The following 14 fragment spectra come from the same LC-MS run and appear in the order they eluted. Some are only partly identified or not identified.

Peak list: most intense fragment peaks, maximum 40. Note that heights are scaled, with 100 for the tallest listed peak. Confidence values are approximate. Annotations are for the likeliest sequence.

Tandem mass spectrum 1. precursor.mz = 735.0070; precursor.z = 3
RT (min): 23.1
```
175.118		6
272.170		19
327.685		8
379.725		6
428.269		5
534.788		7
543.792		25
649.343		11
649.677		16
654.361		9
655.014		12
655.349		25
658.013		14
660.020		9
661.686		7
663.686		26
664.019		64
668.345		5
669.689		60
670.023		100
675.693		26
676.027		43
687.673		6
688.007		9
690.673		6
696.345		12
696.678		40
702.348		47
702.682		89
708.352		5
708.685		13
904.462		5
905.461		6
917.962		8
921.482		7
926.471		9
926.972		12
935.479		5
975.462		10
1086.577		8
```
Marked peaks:
* 175.12 = y1
* 272.17 = y2
* 428.27 = y3
* 654.36 = y5
* 327.69 = y5^2+
* 379.73 = b4^2+
* 921.48 = y8-H3PO4
* 1086.58 = b8-H3PO4
* 543.79 = b8-H3PO4^2+
* 702.35 = p-H3PO4^3+
* 702.68 = p-H3PO4^3+ M+1
Shortlist:
1) [TMTpro]-RPAEATSS[Phospho]PTS[Phospho]PERPR - 0.70
2) [TMTpro]-RPAEATSS[Phospho]PT[Phospho]SPERPR - 0.10
3) [TMTpro]-RPAEATS[Phospho]SPTS[Phospho]PERPR - 0.05
4) other - 0.15
Positional isomers that this scan does not fully resolve.
Organism: Homo sapiens

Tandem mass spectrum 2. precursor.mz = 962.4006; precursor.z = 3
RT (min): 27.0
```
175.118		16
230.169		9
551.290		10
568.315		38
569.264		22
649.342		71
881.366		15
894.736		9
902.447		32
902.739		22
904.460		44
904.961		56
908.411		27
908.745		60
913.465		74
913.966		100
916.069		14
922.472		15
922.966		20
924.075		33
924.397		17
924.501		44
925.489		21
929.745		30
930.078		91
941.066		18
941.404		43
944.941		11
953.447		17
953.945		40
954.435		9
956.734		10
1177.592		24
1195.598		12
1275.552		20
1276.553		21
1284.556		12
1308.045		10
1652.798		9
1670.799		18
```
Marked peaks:
* 175.12 = y1
* 569.26 = y5
* 881.37 = y14^2+
* 953.95 = b15^2+
* 944.94 = b15-H2O^2+
* 929.75 = p-H3PO4^3+
* 956.73 = p-NH3^3+
* 930.08 = p-H3PO4^3+ M+1
Shortlist:
1) [TMTpro]-M[Oxidation]GPSGGEGMEPERRDS[Phospho]QDGSSYR - 0.35
2) [TMTpro]-MGPS[Phospho]GGEGM[Oxidation]EPERRDSQDGSSYR - 0.15
3) [TMTpro]-MGPSGGEGM[Oxidation]EPERRDS[Phospho]QDGSSYR - 0.10
4) other - 0.40
Positional isomers that this scan does not fully resolve.

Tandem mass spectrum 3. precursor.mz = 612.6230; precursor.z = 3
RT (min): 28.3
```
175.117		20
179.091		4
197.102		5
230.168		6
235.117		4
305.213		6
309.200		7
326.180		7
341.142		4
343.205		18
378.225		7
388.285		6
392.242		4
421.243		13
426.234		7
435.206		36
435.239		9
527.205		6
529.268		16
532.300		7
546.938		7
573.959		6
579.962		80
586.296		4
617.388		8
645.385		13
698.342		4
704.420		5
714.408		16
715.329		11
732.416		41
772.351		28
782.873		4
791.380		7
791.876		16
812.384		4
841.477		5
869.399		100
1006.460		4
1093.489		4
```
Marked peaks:
* 175.12 = y1
* 343.21 = y3
* 529.27 = y5
* 715.33 = y7
* 772.35 = y8
* 869.40 = y9
* 435.21 = y9^2+
* 1006.46 = y10
* 1093.49 = y11
* 392.24 = b1
* 326.18 = y3-NH3
* 532.30 = b3-H3PO4
* 645.39 = b4-H3PO4
* 732.42 = b5-H3PO4
* 812.38 = b5-H2O
* 435.24 = b6-H3PO4^2+
* 698.34 = b12-H3PO4^2+
* 579.96 = p-H3PO4^3+
* 235.12 = int. HP
* 341.14 = int. PGGE
* 527.21 = int. PGGEGE
* 305.21 = tag ion
Shortlist:
1) [TMTpro]-SAS[Phospho]LSHPGGEGEPAR - 0.95
Theoretical neutral mass: 1834.8535 Da
Bonds covered: 9 of 14
Organism: Homo sapiens

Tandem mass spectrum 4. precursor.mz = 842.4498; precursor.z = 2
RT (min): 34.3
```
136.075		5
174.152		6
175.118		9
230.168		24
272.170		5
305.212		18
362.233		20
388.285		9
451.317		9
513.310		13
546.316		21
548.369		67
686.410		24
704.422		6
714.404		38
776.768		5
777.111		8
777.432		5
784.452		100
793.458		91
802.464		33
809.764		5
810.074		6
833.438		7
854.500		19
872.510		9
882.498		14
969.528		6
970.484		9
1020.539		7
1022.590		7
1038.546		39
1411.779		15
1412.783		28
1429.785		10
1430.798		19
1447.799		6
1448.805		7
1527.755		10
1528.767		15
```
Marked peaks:
* 451.32 = y1
* 548.37 = y2
* 970.48 = y6
* 362.23 = b1
* 546.32 = b3
* 714.40 = b5
* 882.50 = b7
* 969.53 = b8
* 704.42 = y4-H3PO4
* 872.51 = y6-H3PO4
* 1038.55 = b9-H3PO4
* 686.41 = a5
* 854.50 = a7
* 793.46 = p-H3PO4^2+
* 833.44 = p-H2O^2+
* 305.21 = tag ion
Shortlist:
1) [TMTpro]-GPSPAPASS[Phospho]PK[TMTpro] - 0.99
Theoretical neutral mass: 1682.8890 Da
Bonds covered: 7 of 10

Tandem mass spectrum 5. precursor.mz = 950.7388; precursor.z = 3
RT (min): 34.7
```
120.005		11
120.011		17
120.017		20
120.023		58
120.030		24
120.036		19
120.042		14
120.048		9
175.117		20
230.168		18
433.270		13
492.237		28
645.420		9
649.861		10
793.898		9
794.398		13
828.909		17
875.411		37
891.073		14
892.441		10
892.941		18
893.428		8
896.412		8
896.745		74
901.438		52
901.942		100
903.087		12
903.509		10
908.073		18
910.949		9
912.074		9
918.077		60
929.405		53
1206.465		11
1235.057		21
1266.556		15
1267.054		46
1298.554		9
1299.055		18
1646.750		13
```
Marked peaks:
* 175.12 = y1
* 492.24 = y4
* 649.86 = b6^2+
* 918.08 = p-H3PO4^3+
Shortlist:
1) [TMTpro]-K[TMTpro]M[Oxidation]LGEDS[Phospho]DEEEEM[Oxidation]DTSER - 0.55
2) other - 0.45

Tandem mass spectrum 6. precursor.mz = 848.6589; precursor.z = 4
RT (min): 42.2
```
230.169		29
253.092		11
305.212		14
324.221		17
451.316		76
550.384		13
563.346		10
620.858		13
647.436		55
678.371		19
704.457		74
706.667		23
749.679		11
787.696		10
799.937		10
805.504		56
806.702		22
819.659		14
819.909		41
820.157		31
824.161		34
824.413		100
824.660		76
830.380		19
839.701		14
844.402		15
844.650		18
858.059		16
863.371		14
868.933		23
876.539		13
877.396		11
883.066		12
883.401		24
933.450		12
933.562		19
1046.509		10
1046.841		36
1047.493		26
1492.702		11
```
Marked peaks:
* 451.32 = y1
* 550.38 = y2
* 647.44 = y3
* 324.22 = y3^2+
* 704.46 = y4
* 805.50 = y5
* 876.54 = y6
* 933.56 = y7
* 563.35 = b5-H3PO4^2+
* 620.86 = b6-H3PO4^2+
* 678.37 = b7-H3PO4^2+
* 868.93 = b10-H3PO4^2+
* 933.45 = b11-H3PO4^2+
* 824.16 = p-H3PO4^4+
* 844.40 = p-NH3^4+
* 253.09 = int. HD
* 305.21 = tag ion
* 824.41 = p-H3PO4^4+ M+1
* 824.66 = p-H3PO4^4+ M+2
* 844.65 = p-NH3^4+ M+1
Shortlist:
1) [TMTpro]-TK[TMTpro]FAS[Phospho]DDEHDEHDENGATGPVK[TMTpro] - 0.55
2) [TMTpro]-T[Phospho]K[TMTpro]FASDDEHDEHDENGATGPVK[TMTpro] - 0.45
Positional isomers that this scan does not fully resolve.
Organism: Homo sapiens

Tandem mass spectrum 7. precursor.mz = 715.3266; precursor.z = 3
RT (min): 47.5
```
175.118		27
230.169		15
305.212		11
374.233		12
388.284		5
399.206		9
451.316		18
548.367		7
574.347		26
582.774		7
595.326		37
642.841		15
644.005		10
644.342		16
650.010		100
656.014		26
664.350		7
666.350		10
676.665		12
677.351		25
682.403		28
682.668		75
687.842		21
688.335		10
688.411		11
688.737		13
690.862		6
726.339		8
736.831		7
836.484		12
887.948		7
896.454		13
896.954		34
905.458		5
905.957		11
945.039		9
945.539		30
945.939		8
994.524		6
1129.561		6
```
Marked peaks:
* 175.12 = y1
* 399.21 = y3
* 595.33 = y5
* 736.83 = y13^2+
* 664.35 = y6-H3PO4
* 582.77 = y11-H3PO4^2+
* 687.84 = y13-H3PO4^2+
* 574.35 = b3-H3PO4
* 642.84 = b10-H3PO4^2+
* 726.34 = b11-H3PO4^2+
* 644.34 = a3
* 682.67 = p-H3PO4^3+
* 305.21 = tag ion
Shortlist:
1) [TMTpro]-SLS[Phospho]PLGGRDDS[Phospho]PVSHR - 0.60
2) [TMTpro]-S[Phospho]LSPLGGRDDS[Phospho]PVSHR - 0.30
Positional isomers that this scan does not fully resolve.

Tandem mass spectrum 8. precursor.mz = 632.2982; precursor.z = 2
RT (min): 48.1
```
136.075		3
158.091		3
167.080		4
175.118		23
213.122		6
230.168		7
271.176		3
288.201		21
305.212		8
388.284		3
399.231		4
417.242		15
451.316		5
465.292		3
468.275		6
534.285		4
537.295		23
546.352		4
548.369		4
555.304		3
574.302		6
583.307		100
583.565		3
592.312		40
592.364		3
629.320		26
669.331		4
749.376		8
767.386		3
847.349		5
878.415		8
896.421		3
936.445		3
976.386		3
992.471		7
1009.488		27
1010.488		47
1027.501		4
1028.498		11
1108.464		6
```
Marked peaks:
* 175.12 = y1
* 288.20 = y2
* 417.24 = y3
* 629.32 = y5
* 468.28 = b1
* 847.35 = b4
* 976.39 = b5
* 158.09 = y1-NH3
* 271.18 = y2-NH3
* 399.23 = y3-H2O
* 537.30 = b2-H3PO4
* 749.38 = b4-H3PO4
* 878.42 = b5-H3PO4
* 583.31 = p-H3PO4^2+
* 136.08 = Y immonium
* 305.21 = tag ion
Shortlist:
1) [TMTpro]-YS[Phospho]PDELR - 0.99
Theoretical neutral mass: 1262.5869 Da
Bonds covered: 5 of 6

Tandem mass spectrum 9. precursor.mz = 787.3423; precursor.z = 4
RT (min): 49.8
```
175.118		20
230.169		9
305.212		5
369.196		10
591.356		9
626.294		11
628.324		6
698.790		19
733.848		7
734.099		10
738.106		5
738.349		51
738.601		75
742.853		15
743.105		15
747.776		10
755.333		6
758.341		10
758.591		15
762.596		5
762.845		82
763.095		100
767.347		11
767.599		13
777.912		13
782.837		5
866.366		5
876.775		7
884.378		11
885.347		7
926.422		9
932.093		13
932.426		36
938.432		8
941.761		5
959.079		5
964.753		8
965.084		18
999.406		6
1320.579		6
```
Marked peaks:
* 175.12 = y1
* 369.20 = y3
* 626.29 = y6
* 755.33 = y7
* 884.38 = y8
* 999.41 = y9
* 747.78 = y13^2+
* 866.37 = y8-H2O
* 698.79 = y13-H3PO4^2+
* 885.35 = y16-H3PO4^2+
* 591.36 = b5-H3PO4^2+
* 777.91 = b8-H3PO4^2+
* 762.85 = p-H3PO4^4+
* 782.84 = p-H2O^4+
* 305.21 = tag ion
* 763.10 = p-H3PO4^4+ M+1
Shortlist:
1) [TMTpro]-LK[TMTpro]FS[Phospho]DEEDGRDS[Phospho]DEEGAEGHR - 0.90
Theoretical neutral mass: 3145.3524 Da
Bonds covered: 7 of 20
Organism: Homo sapiens

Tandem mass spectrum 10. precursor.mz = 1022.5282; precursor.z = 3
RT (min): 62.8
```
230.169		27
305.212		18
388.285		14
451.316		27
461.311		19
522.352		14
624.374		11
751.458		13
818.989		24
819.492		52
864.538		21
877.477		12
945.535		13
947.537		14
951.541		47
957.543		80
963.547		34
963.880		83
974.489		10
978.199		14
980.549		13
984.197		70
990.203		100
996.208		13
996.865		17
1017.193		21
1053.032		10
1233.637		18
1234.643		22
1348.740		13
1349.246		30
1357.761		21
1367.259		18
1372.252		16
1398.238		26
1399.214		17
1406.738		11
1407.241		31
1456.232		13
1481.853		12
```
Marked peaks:
* 451.32 = y1
* 522.35 = y2
* 751.46 = y4
* 864.54 = y5
* 818.99 = y9^2+
* 461.31 = b1
* 624.37 = b2
* 877.48 = b5-H3PO4
* 305.21 = tag ion
Shortlist:
1) [TMTpro]-RYPSS[Phospho]ISSS[Phospho]PQK[TMTpro]DLTQAK[TMTpro] - 0.20
2) [TMTpro]-RYPS[Phospho]SISSS[Phospho]PQK[TMTpro]DLTQAK[TMTpro] - 0.20
3) [TMTpro]-RYPSSISS[Phospho]S[Phospho]PQK[TMTpro]DLTQAK[TMTpro] - 0.10
4) [TMTpro]-RYPSSIS[Phospho]SS[Phospho]PQK[TMTpro]DLTQAK[TMTpro] - 0.10
5) other - 0.40
Positional isomers that this scan does not fully resolve.

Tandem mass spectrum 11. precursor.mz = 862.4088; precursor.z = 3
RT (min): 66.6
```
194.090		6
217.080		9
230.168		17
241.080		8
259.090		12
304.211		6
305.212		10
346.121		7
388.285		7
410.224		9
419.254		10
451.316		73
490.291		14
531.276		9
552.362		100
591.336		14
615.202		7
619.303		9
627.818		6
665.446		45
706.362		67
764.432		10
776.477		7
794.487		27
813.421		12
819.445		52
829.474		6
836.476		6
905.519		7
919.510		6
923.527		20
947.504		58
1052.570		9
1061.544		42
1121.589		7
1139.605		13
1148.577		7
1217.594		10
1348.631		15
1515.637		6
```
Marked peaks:
* 451.32 = y1
* 552.36 = y2
* 665.45 = y3
* 794.49 = y4
* 923.53 = y5
* 1052.57 = y6
* 1139.61 = y7
* 419.25 = b1
* 490.29 = b2
* 591.34 = b3
* 706.36 = b4
* 819.45 = b5
* 947.50 = b6
* 1061.54 = b7
* 1148.58 = b8
* 776.48 = y4-H2O
* 905.52 = y5-H2O
* 1121.59 = y7-H2O
* 1217.59 = b9-H3PO4
* 1348.63 = b10-H3PO4
* 1515.64 = b11-H2O
* 919.51 = a6
* 217.08 = int. TD
* 241.08 = int. EE-H2O
* 259.09 = int. EE
* 346.12 = int. SEE
* 305.21 = tag ion
Shortlist:
1) [TMTpro]-NATDLQNSS[Phospho]MSEEELTK[TMTpro] - 0.90
Theoretical neutral mass: 2584.2225 Da
Bonds covered: 15 of 16
Organism: Homo sapiens

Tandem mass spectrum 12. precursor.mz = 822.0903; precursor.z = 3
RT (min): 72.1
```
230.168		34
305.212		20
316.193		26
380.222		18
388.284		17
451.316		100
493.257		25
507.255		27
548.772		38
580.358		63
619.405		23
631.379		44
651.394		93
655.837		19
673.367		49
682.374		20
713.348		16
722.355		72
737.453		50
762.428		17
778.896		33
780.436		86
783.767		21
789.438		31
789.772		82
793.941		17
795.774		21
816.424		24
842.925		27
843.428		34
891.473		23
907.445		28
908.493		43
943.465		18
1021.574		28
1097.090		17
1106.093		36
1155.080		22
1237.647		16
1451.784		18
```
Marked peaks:
* 451.32 = y1
* 580.36 = y2
* 651.39 = y3
* 780.44 = y4
* 908.49 = y5
* 1021.57 = y6
* 1237.65 = y8
* 1451.78 = y10
* 507.26 = b6^2+
* 722.36 = b10^2+
* 778.90 = b11^2+
* 842.93 = b12^2+
* 907.45 = b13^2+
* 762.43 = y4-H2O
* 891.47 = y5-NH3
* 631.38 = b3-H3PO4
* 316.19 = b3-H3PO4^2+
* 380.22 = b4-H3PO4^2+
* 548.77 = b7-H2O^2+
* 655.84 = b9-H2O^2+
* 673.37 = b10-H3PO4^2+
* 713.35 = b10-H2O^2+
* 793.94 = b12-H3PO4^2+
* 789.44 = p-H3PO4^3+
* 816.42 = p-NH3^3+
* 305.21 = tag ion
* 789.77 = p-H3PO4^3+ M+1
* 843.43 = b12^2+ M+1
Shortlist:
1) [TMTpro]-RS[Phospho]TQGVTLTDLQEAEK[TMTpro] - 0.60
2) [TMTpro]-RST[Phospho]QGVTLTDLQEAEK[TMTpro] - 0.35
Positional isomers that this scan does not fully resolve.

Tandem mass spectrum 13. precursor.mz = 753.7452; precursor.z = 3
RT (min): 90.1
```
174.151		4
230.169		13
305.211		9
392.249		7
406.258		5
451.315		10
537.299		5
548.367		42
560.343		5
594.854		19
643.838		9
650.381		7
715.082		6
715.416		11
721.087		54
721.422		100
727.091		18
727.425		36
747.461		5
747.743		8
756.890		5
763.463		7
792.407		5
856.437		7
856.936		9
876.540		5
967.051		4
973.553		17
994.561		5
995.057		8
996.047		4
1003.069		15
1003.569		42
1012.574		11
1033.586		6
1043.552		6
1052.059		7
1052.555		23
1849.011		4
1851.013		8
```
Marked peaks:
* 451.32 = y1
* 548.37 = y2
* 747.46 = y4
* 973.55 = y6
* 406.26 = b1
* 537.30 = b2
* 650.38 = b3
* 763.46 = b4
* 876.54 = b5
* 560.34 = b7^2+
* 643.84 = b8^2+
* 756.89 = b10^2+
* 792.41 = b11^2+
* 856.44 = b12^2+
* 594.85 = b8-H3PO4^2+
* 721.09 = p-H3PO4^3+
* 747.74 = p-H2O^3+
* 305.21 = tag ion
* 721.42 = p-H3PO4^3+ M+1
* 856.94 = b12^2+ M+1
Shortlist:
1) [TMTpro]-TMLLLSRS[Phospho]PEAQPK[TMTpro] - 0.98
Theoretical neutral mass: 2258.2355 Da
Bonds covered: 11 of 13
Organism: Homo sapiens

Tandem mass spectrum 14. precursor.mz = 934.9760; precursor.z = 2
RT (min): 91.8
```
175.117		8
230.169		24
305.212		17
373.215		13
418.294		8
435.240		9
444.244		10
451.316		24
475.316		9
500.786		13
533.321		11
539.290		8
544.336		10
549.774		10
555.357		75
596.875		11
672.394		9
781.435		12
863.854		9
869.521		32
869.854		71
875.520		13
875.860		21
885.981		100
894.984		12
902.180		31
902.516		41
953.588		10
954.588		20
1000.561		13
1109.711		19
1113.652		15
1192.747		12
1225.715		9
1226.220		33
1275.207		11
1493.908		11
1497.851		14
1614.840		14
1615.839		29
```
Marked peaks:
* 175.12 = y1
* 373.22 = y3
* 418.29 = b1
* 533.32 = b2
* 781.44 = b4
* 539.29 = y5-H3PO4
* 885.98 = p-H3PO4^2+
* 305.21 = tag ion
Shortlist:
1) [TMTpro]-IDFTPVSPAPS[Phospho]PTR - 0.75
2) [TMTpro]-IDFTPVS[Phospho]PAPSPTR - 0.15
Positional isomers that this scan does not fully resolve.

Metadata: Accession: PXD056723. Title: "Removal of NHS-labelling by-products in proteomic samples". The study's record names Homo sapiens and Bos taurus. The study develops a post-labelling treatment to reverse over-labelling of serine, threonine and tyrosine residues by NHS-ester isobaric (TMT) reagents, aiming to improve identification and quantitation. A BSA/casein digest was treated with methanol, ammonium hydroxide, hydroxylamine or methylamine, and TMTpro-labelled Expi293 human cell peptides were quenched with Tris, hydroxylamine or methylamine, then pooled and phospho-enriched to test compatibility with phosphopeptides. Experimental condition: strain: Expi293; material: cell line tryptic peptides; treatment: pooled quench conditions; extract: phosphopeptide enriched (Zr IMAC); pooled channels: Tris, hydroxylamine, methylamine quench. Digestion enzyme: trypsin. Acquired on Orbitrap Ascend with HCD.